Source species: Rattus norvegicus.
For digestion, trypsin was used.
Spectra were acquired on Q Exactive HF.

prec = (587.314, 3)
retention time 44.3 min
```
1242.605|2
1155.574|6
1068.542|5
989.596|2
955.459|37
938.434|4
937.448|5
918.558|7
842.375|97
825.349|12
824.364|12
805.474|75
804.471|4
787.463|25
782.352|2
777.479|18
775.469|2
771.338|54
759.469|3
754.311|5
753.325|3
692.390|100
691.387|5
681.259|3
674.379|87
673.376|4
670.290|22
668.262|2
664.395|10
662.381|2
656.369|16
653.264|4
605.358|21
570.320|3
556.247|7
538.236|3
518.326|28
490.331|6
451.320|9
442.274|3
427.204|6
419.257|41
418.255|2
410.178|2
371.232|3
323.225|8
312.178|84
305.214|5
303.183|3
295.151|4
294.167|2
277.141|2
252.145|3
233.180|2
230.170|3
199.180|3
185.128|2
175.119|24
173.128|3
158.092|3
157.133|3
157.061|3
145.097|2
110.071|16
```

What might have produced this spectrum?
(tmtpro)-NVSSLIATNEDHR (prob. 0.99)

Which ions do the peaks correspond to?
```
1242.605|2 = y(11)
1155.574|6 = y(10)
1068.542|5 = y(9)
989.596|2 = b(7)
955.459|37 = y(8)
938.434|4 = y(8)-NH3
937.448|5 = y(8)-H2O
918.558|7 = b(6)
842.375|97 = y(7)
825.349|12 = y(7)-NH3
824.364|12 = y(7)-H2O
805.474|75 = b(5)
804.471|4 = ?
787.463|25 = b(5)-H2O
782.352|2 = ?
777.479|18 = a(5)
775.469|2 = ?
771.338|54 = y(6)
759.469|3 = ?
754.311|5 = y(6)-NH3
753.325|3 = y(6)-H2O
692.390|100 = b(4)
691.387|5 = ?
681.259|3 = ?
674.379|87 = b(4)-H2O
673.376|4 = ?
670.290|22 = y(5)
668.262|2 = ?
664.395|10 = a(4)
662.381|2 = ?
656.369|16 = ?
653.264|4 = y(5)-NH3
605.358|21 = b(3)
570.320|3 = ?
556.247|7 = y(4)
538.236|3 = y(4)-H2O
518.326|28 = b(2)
490.331|6 = a(2)
451.320|9 = ?
442.274|3 = ?
427.204|6 = y(3)
419.257|41 = b(1)
418.255|2 = ?
410.178|2 = y(3)-NH3
371.232|3 = ?
323.225|8 = ?
312.178|84 = y(2)
305.214|5 = tag ion
303.183|3 = ?
295.151|4 = y(2)-NH3
294.167|2 = y(2)-H2O
277.141|2 = ?
252.145|3 = ?
233.180|2 = ?
230.170|3 = ?
199.180|3 = ?
185.128|2 = internal IA
175.119|24 = y(1)
173.128|3 = ?
158.092|3 = y(1)-NH3
157.133|3 = internal IA-CO
157.061|3 = ?
145.097|2 = ?
110.071|16 = imm(H)
```

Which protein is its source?
Adenomatous polyposis coli protein (Apc, P70478), residues 639 to 651.

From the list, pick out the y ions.
y1, y2, y3, y4, y5, y6, y7, y8, y9, y10 and y11.